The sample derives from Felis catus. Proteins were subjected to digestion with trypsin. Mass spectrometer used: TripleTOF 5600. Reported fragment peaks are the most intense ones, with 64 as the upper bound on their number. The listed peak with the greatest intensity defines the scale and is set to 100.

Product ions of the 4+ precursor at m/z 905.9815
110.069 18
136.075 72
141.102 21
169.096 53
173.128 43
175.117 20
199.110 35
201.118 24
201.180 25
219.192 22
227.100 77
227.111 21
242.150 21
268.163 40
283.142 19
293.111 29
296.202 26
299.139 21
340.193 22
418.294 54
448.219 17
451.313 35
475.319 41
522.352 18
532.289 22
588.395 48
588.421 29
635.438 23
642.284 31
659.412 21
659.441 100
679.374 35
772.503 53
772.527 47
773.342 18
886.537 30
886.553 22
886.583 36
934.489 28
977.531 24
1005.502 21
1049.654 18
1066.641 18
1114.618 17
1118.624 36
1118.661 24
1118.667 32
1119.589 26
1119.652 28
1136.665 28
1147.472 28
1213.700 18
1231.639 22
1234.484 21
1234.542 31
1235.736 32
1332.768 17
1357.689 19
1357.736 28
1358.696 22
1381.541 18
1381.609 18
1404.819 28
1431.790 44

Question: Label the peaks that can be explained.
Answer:
imm H 110.069
imm Y 136.075
internal GLA 242.150
internal NAP 283.142
b1 418.294
y1 451.313
b2 475.319
y2 522.352
b3 588.395
y3 635.438
b4 659.441
y9(2+) 679.374
y4 772.503
b5 772.527
b6 886.553
y7-17 1114.618
b8-18 1118.661
b8-17 1119.652
b8 1136.665
b9 1235.736
y9 1357.736

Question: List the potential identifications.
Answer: [iTRAQ8plex]-LGLALNYSVFYYEIQNAPEQAC[Carbamidomethyl]HLAK[iTRAQ8plex]
How sure: very high, 99%

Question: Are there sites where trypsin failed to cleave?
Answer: Zero missed sites.